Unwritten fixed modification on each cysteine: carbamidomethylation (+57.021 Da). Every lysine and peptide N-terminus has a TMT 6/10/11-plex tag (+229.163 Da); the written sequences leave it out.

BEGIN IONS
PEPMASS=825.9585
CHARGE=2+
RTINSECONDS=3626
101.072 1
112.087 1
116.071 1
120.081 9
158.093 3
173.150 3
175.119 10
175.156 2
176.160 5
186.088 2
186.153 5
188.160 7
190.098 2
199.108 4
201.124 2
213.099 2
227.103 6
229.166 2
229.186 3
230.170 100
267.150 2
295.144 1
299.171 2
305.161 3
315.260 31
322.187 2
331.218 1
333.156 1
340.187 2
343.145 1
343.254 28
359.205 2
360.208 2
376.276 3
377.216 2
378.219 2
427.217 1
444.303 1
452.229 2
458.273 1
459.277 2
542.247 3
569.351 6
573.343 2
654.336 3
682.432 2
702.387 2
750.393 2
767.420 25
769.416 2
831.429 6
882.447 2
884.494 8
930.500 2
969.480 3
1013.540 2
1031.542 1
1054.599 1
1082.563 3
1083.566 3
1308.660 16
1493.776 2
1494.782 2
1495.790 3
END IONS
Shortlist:
1. LPELSDLGQFFR [0.99]
Theoretical neutral mass: 1649.8980 Da; Error: +2.7 ppm; Matched intensity: 80%; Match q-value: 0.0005; Protein's organism: Mus musculus; Order not shown by the fragments: P2-E3, Q9-F10
Peak identities: 175.119 (y1), 322.187 (y2), 654.336 (y5), 767.420 (y6), 882.447 (y7), 969.480 (y8), 1082.563 (y9), 1308.660 (y11), 343.254 (b1), 569.351 (b3), 682.432 (b4), 884.494 (b6), 1054.599 (b8), 158.093 (y1-NH3), 305.161 (y2-NH3), 452.229 (y3-NH3), 750.393 (y6-NH3), 315.260 (a1), 186.088 (int GQ), 199.108 (int PE-CO), 201.124 (int LS), 227.103 (int PE), 267.150 (int FF-CO), 295.144 (int FF), 299.171 (int LGQ), 333.156 (int GQF), 340.187 (int PEL), 427.217 (int PELS), 542.247 (int PELSD), 101.072 (imm. Q), 112.087 (imm. R-NH3), 120.081 (imm. F), 230.170 (whole tag), 1083.566 (y9 M+1)

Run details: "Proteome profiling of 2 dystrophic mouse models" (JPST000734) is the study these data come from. The material is from Mus musculus. Sample conditions: strain: C57BL/6 background; material: tibialis anterior muscle; health: mixed: healthy and Duchenne muscular dystrophy models; time: 16 weeks of age; multiplexed genotypes: wild type, mdx, mdx52 (3 mice each); fraction: IEF fraction 34. The protein sample was treated with trypsin for digestion. Acquisition details: instrument Q Exactive, fragmentation HCD.